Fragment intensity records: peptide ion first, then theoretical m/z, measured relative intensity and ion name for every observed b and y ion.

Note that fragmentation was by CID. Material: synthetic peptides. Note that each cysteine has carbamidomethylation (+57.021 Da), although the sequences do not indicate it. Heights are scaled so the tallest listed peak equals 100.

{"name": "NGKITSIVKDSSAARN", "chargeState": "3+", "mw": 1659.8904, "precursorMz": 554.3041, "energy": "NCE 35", "peaks": [[172.072, 1, "b(2)"], [207.129, 1, "b(4)²⁺"], [216.122, 1, "y(4)²⁺"], [289.162, 2, "y(2)"], [300.167, 9, "b(3)"], [301.169, 2, "b(6)²⁺"], [303.154, 1, "y(6)²⁺"], [360.199, 8, "y(3)"], [407.245, 14, "b(8)²⁺"], [413.251, 19, "b(4)"], [424.715, 23, "y(8)²⁺"], [431.236, 18, "y(4)"], [471.293, 6, "b(9)²⁺"], [474.249, 17, "y(9)²⁺"], [514.298, 15, "b(5)"], [518.268, 40, "y(5)"], [528.806, 38, "b(10)²⁺"], [530.791, 37, "y(10)²⁺"], [574.307, 17, "y(11)²⁺"], [601.330, 9, "b(6)"], [605.300, 37, "y(6)"], [615.838, 19, "b(12)²⁺"], [624.831, 49, "y(12)²⁺"], [651.357, 7, "b(13)²⁺"], [681.373, 100, "y(13)²⁺"], [714.414, 18, "b(7)"], [720.327, 71, "y(7)"], [745.420, 10, "y(14)²⁺"], [764.926, 37, "b(15)²⁺"], [773.931, 31, "y(15)²⁺"], [813.483, 23, "b(8)"], [848.422, 16, "y(8)"], [941.578, 3, "b(9)"], [947.490, 3, "y(9)"], [1147.607, 1, "y(11)"], [1230.669, 1, "b(12)"]]}

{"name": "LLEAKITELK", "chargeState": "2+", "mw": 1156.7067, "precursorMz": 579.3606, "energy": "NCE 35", "peaks": [[227.175, 28, "b(2)"], [260.197, 61, "y(2)"], [278.179, 1, "b(5)²⁺"], [302.189, 1, "y(5)²⁺"], [334.721, 1, "b(6)²⁺"], [356.218, 12, "b(3)"], [366.237, 1, "y(6)²⁺"], [385.245, 1, "b(7)²⁺"], [389.239, 5, "y(3)"], [401.755, 6, "y(7)²⁺"], [427.255, 12, "b(4)"], [449.766, 1, "b(8)²⁺"], [466.277, 44, "y(8)²⁺"], [490.287, 22, "y(4)"], [506.308, 1, "b(9)²⁺"], [522.819, 62, "y(9)²⁺"], [555.350, 7, "b(5)"], [603.371, 38, "y(5)"], [668.434, 15, "b(6)"], [731.466, 31, "y(6)"], [769.482, 9, "b(7)"], [802.503, 66, "y(7)"], [898.524, 91, "b(8)"], [931.546, 100, "y(8)"], [1011.608, 25, "b(9)"], [1044.630, 3, "y(9)"]]}

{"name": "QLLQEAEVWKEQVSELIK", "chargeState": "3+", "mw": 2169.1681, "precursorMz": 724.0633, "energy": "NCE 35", "peaks": [[242.150, 11, "b(2)"], [260.197, 3, "y(2)"], [295.181, 1, "y(5)²⁺"], [344.716, 1, "y(6)²⁺"], [355.234, 7, "b(3)"], [373.281, 6, "y(3)"], [408.745, 2, "y(7)²⁺"], [473.266, 2, "y(8)²⁺"], [483.293, 2, "b(4)"], [502.324, 5, "y(4)"], [537.314, 38, "y(9)²⁺"], [589.356, 29, "y(5)"], [612.335, 1, "b(5)"], [613.332, 1, "b(10)²⁺"], [630.353, 43, "y(10)²⁺"], [677.854, 1, "b(11)²⁺"], [679.888, 39, "y(11)²⁺"], [683.372, 1, "b(6)"], [688.424, 19, "y(6)"], [741.883, 1, "b(12)²⁺"], [744.409, 26, "y(12)²⁺"], [779.927, 71, "y(13)²⁺"], [791.417, 2, "b(13)²⁺"], [812.415, 1, "b(7)"], [816.483, 14, "y(7)"], [834.933, 1, "b(14)²⁺"], [844.449, 87, "y(14)²⁺"], [899.455, 16, "b(15)²⁺"], [908.478, 69, "y(15)²⁺"], [911.483, 2, "b(8)"], [945.525, 29, "y(8)"], [955.997, 2, "b(16)²⁺"], [965.020, 100, "y(16)²⁺"], [1012.539, 4, "b(17)²⁺"], [1021.562, 3, "y(17)²⁺"], [1073.620, 5, "y(9)"], [1097.563, 3, "b(9)"], [1225.658, 1, "b(10)"], [1259.699, 3, "y(10)"], [1358.768, 1, "y(11)"], [1558.848, 1, "y(13)"]]}

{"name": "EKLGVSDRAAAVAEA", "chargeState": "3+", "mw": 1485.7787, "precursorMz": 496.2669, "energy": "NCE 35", "peaks": [[186.118, 1, "b(3)²⁺"], [214.629, 1, "b(4)²⁺"], [219.098, 3, "y(2)"], [258.145, 1, "b(2)"], [264.163, 1, "b(5)²⁺"], [290.135, 4, "y(3)"], [365.193, 1, "b(7)²⁺"], [371.229, 1, "b(3)"], [389.203, 2, "y(4)"], [428.250, 1, "b(4)"], [437.225, 2, "y(9)²⁺"], [443.243, 4, "b(8)²⁺"], [460.240, 5, "y(5)"], [480.741, 3, "y(10)²⁺"], [514.280, 2, "b(10)²⁺"], [527.319, 1, "b(5)"], [530.275, 1, "y(11)²⁺"], [531.277, 1, "y(6)"], [549.799, 5, "b(11)²⁺"], [558.786, 1, "y(12)²⁺"], [599.333, 34, "b(12)²⁺"], [602.314, 2, "y(7)"], [614.351, 1, "b(6)"], [615.328, 2, "y(13)²⁺"], [634.852, 23, "b(13)²⁺"], [679.375, 1, "y(14)²⁺"], [699.373, 100, "b(14)²⁺"], [729.378, 1, "b(7)"], [758.416, 1, "y(8)"], [873.442, 1, "y(9)"], [885.479, 1, "b(8)"], [956.516, 1, "b(9)"], [960.474, 1, "y(10)"], [1027.553, 1, "b(10)"], [1098.590, 1, "b(11)"]]}

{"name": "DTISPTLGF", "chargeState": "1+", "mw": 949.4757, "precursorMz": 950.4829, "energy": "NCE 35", "peaks": [[330.166, 1, "b(3)"], [336.192, 4, "y(3)"], [417.198, 3, "b(4)"], [437.239, 1, "y(4)"], [514.251, 15, "b(5)"], [534.292, 98, "y(5)"], [615.298, 13, "b(6)"], [621.324, 57, "y(6)"], [728.383, 100, "b(7)"], [734.408, 6, "y(7)"], [785.404, 36, "b(8)"], [835.456, 1, "y(8)"]]}

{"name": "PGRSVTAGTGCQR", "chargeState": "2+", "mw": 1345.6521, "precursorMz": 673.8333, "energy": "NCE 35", "peaks": [[303.178, 14, "y(2)"], [311.183, 25, "b(3)"], [363.698, 6, "b(8)²⁺"], [398.215, 14, "b(4)"], [425.695, 11, "y(8)²⁺"], [463.208, 14, "y(3)"], [475.230, 1, "y(9)²⁺"], [497.283, 22, "b(5)"], [518.746, 1, "y(10)²⁺"], [520.230, 30, "y(4)"], [522.748, 4, "b(11)²⁺"], [586.777, 29, "b(12)²⁺"], [596.796, 41, "y(11)²⁺"], [598.331, 14, "b(6)"], [621.277, 28, "y(5)"], [625.307, 59, "y(12)²⁺"], [669.368, 13, "b(7)"], [678.299, 16, "y(6)"], [726.389, 11, "b(8)"], [749.336, 69, "y(7)"], [827.437, 14, "b(9)"], [850.384, 83, "y(8)"], [884.458, 22, "b(10)"], [949.452, 30, "y(9)"], [1036.484, 100, "y(10)"], [1044.489, 11, "b(11)"], [1172.548, 39, "b(12)"]]}

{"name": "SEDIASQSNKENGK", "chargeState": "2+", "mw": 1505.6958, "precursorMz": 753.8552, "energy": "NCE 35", "peaks": [[217.082, 7, "b(2)"], [318.177, 14, "y(3)"], [332.109, 62, "b(3)"], [388.698, 1, "y(7)²⁺"], [445.193, 12, "b(4)"], [447.220, 12, "y(4)"], [452.728, 3, "y(8)²⁺"], [496.244, 12, "y(9)²⁺"], [516.230, 11, "b(5)"], [531.762, 20, "y(10)²⁺"], [575.315, 14, "y(5)"], [588.304, 75, "y(11)²⁺"], [595.270, 1, "b(11)²⁺"], [603.262, 5, "b(6)"], [645.818, 74, "y(12)²⁺"], [680.802, 2, "b(13)²⁺"], [689.358, 18, "y(6)"], [710.339, 5, "y(13)²⁺"], [731.321, 8, "b(7)"], [776.390, 54, "y(7)"], [818.353, 3, "b(8)"], [904.448, 23, "y(8)"], [932.396, 2, "b(9)"], [991.480, 100, "y(9)"], [1060.491, 4, "b(10)"], [1062.517, 88, "y(10)"], [1175.601, 4, "y(11)"], [1189.533, 30, "b(11)"], [1290.628, 6, "y(12)"], [1303.576, 17, "b(12)"], [1360.598, 9, "b(13)"]]}

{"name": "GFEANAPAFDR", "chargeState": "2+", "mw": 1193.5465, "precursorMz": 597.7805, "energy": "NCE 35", "peaks": [[175.119, 1, "y(1)"], [205.097, 8, "b(2)"], [290.146, 6, "y(2)"], [303.156, 1, "y(5)²⁺"], [334.140, 7, "b(3)"], [338.674, 1, "y(6)²⁺"], [395.696, 1, "y(7)²⁺"], [405.177, 10, "b(4)"], [431.214, 1, "y(8)²⁺"], [437.214, 4, "y(3)"], [495.736, 12, "y(9)²⁺"], [508.251, 3, "y(4)"], [519.220, 10, "b(5)"], [569.270, 1, "y(10)²⁺"], [590.257, 14, "b(6)"], [605.304, 100, "y(5)"], [676.341, 35, "y(6)"], [687.310, 1, "b(7)"], [758.347, 1, "b(8)"], [790.384, 36, "y(7)"], [861.421, 25, "y(8)"], [905.415, 5, "b(9)"], [990.464, 5, "y(9)"], [1020.442, 2, "b(10)"]]}

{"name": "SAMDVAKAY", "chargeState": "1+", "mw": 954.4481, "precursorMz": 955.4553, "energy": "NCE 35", "peaks": [[290.117, 1, "b(3)"], [381.213, 8, "y(3)"], [405.144, 5, "b(4)"], [452.250, 6, "y(4)"], [504.212, 11, "b(5)"], [551.319, 5, "y(5)"], [575.249, 22, "b(6)"], [666.346, 2, "y(6)"], [703.344, 14, "b(7)"], [774.381, 100, "b(8)"], [797.386, 3, "y(7)"], [868.423, 1, "y(8)"]]}

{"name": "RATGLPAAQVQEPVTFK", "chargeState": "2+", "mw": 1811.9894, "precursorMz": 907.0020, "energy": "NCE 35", "peaks": [[294.181, 5, "y(2)"], [329.193, 1, "b(3)"], [386.215, 3, "b(4)"], [395.229, 16, "y(3)"], [433.746, 1, "b(9)²⁺"], [474.263, 1, "y(8)²⁺"], [483.280, 2, "b(10)²⁺"], [494.297, 2, "y(4)"], [499.299, 18, "b(5)"], [538.293, 2, "y(9)²⁺"], [547.309, 2, "b(11)²⁺"], [591.350, 46, "y(5)"], [596.352, 2, "b(6)"], [609.330, 1, "y(11)²⁺"], [611.831, 4, "b(12)²⁺"], [657.856, 1, "y(12)²⁺"], [660.357, 2, "b(13)²⁺"], [667.389, 9, "b(7)"], [714.398, 1, "y(13)²⁺"], [720.393, 6, "y(6)"], [738.426, 11, "b(8)"], [742.909, 1, "y(14)²⁺"], [760.415, 2, "b(15)²⁺"], [793.433, 1, "y(15)²⁺"], [828.951, 1, "y(16)²⁺"], [833.949, 3, "b(16)²⁺"], [848.451, 5, "y(7)"], [866.484, 21, "b(9)"], [947.520, 7, "y(8)"], [965.553, 19, "b(10)"], [1075.578, 4, "y(9)"], [1093.611, 26, "b(11)"], [1146.615, 4, "y(10)"], [1217.652, 1, "y(11)"], [1222.654, 100, "b(12)"], [1314.705, 15, "y(12)"], [1319.707, 1, "b(13)"], [1418.775, 24, "b(14)"], [1427.789, 1, "y(13)"], [1484.811, 1, "y(14)"], [1519.823, 11, "b(15)"], [1585.858, 1, "y(15)"], [1656.896, 1, "y(16)"], [1666.891, 5, "b(16)"]]}

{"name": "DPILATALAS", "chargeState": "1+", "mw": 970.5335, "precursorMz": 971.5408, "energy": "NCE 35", "peaks": [[326.171, 1, "b(3)"], [361.208, 1, "y(4)"], [439.255, 1, "b(4)"], [462.256, 1, "y(5)"], [510.292, 2, "b(5)"], [533.293, 1, "y(6)"], [611.340, 3, "b(6)"], [646.377, 1, "y(7)"], [682.377, 12, "b(7)"], [759.461, 1, "y(8)"], [795.461, 47, "b(8)"], [856.514, 1, "y(9)"], [866.498, 100, "b(9)"]]}

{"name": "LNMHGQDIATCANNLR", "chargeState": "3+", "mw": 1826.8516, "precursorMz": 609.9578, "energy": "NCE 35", "peaks": [[175.119, 2, "y(1)"], [228.134, 5, "b(2)"], [258.648, 1, "y(4)²⁺"], [277.131, 1, "b(5)²⁺"], [288.203, 16, "y(2)"], [294.167, 2, "y(5)²⁺"], [341.160, 2, "b(6)²⁺"], [359.175, 2, "b(3)"], [374.182, 30, "y(6)²⁺"], [398.674, 17, "b(7)²⁺"], [402.246, 14, "y(3)"], [424.706, 100, "y(7)²⁺"], [455.216, 32, "b(8)²⁺"], [460.224, 34, "y(8)²⁺"], [490.735, 54, "b(9)²⁺"], [496.234, 12, "b(4)"], [516.289, 73, "y(4)"], [541.258, 49, "b(10)²⁺"], [553.255, 5, "b(5)"], [574.280, 9, "y(10)²⁺"], [587.326, 88, "y(5)"], [621.274, 11, "b(11)²⁺"], [656.792, 30, "b(12)²⁺"], [666.820, 3, "y(12)²⁺"], [681.314, 6, "b(6)"], [713.814, 7, "b(13)²⁺"], [747.357, 80, "y(6)"], [770.835, 26, "b(14)²⁺"], [796.341, 41, "b(7)"], [800.870, 3, "y(14)²⁺"], [827.377, 25, "b(15)²⁺"], [848.404, 77, "y(7)"], [857.891, 3, "y(15)²⁺"], [909.425, 38, "b(8)"], [919.441, 34, "y(8)"], [980.462, 50, "b(9)"], [1032.526, 1, "y(9)"], [1081.510, 12, "b(10)"], [1147.552, 1, "y(10)"], [1241.540, 1, "b(11)"], [1312.577, 1, "b(12)"], [1332.632, 1, "y(12)"]]}

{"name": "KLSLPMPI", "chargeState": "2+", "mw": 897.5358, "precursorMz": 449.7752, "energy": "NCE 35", "peaks": [[132.102, 1, "y(1)"], [229.155, 84, "y(2)"], [242.186, 1, "b(2)"], [270.181, 1, "b(5)²⁺"], [329.218, 2, "b(3)"], [335.701, 1, "b(6)²⁺"], [360.195, 2, "y(3)"], [384.228, 21, "b(7)²⁺"], [442.302, 16, "b(4)"], [457.248, 6, "y(4)"], [539.355, 2, "b(5)"], [570.332, 2, "y(5)"], [657.364, 2, "y(6)"], [670.396, 100, "b(6)"], [767.448, 1, "b(7)"], [770.448, 1, "y(7)"]]}